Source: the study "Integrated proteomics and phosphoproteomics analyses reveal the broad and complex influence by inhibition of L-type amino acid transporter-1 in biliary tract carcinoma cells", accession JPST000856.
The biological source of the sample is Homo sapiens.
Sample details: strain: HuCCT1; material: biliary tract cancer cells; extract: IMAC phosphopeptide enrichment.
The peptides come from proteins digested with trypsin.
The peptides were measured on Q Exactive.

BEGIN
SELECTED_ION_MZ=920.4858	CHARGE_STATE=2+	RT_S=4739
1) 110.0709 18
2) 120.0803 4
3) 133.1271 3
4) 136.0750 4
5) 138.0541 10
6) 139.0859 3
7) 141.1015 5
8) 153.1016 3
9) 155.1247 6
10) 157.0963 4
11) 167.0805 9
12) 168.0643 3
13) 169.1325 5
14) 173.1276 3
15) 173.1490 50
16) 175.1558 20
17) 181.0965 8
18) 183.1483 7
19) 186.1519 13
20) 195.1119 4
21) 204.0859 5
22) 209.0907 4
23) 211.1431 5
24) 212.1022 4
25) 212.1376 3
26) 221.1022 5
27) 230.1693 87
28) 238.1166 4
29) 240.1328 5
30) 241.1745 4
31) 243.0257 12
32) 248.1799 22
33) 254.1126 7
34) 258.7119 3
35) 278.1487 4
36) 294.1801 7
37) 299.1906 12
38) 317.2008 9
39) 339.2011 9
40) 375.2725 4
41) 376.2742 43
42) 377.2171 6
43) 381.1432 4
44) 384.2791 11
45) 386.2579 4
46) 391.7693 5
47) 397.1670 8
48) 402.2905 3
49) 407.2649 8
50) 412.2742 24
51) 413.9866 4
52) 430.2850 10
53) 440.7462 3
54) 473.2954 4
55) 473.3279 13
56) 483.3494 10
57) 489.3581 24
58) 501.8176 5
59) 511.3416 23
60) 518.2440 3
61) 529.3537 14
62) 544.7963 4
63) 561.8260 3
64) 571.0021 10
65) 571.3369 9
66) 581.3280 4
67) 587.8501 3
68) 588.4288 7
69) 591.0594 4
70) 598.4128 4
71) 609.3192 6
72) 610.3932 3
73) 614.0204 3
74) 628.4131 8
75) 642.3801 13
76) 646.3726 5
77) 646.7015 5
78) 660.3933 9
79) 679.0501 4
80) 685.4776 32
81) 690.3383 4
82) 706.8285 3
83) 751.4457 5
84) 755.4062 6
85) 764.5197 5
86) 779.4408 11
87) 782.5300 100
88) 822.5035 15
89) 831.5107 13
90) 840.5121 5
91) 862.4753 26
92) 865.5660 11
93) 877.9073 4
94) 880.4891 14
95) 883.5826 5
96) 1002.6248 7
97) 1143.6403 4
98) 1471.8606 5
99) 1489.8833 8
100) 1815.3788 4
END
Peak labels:
* 376.27 = y1
* 489.36 = y2
* 588.43 = y3
* 685.48 = y4
* 782.53 = y5
* 391.77 = y5^2
* 397.17 = b1
* 609.32 = b3
* 865.57 = y6-98
* 1002.62 = y7-98
* 501.82 = y7-98^2
* 412.27 = b2-98
* 511.34 = b3-98
* 642.38 = b4-98
* 779.44 = b5-98
* 581.33 = a3
* 294.18 = PPV internal
* 407.26 = PPVL internal
* 110.07 = H immonium
* 230.17 = cleaved tag
What it could be:
#1 (tmt)-S(ph)LVMHT(ph)PPVLK(tmt)	99%
Modified residues: a TMT 6/10/11-plex tag on the N-terminus, phosphorylation on S1, phosphorylation on T6 and a TMT 6/10/11-plex tag on K11
Chemical formula: C72[13C]8H138N16[15N]2O24P2S
Monoisotopic mass: 1838.9536 Da
Mass error: +1.9 ppm
Explained intensity: 44%
Protein: Proliferation marker protein Ki-67 (MKI67, P46013)
Protein positions: 538-548
Species: Homo sapiens
Measured neutral mass: 1838.957 Da
Order not fixed by the main ion series: L2-V3, M4-T6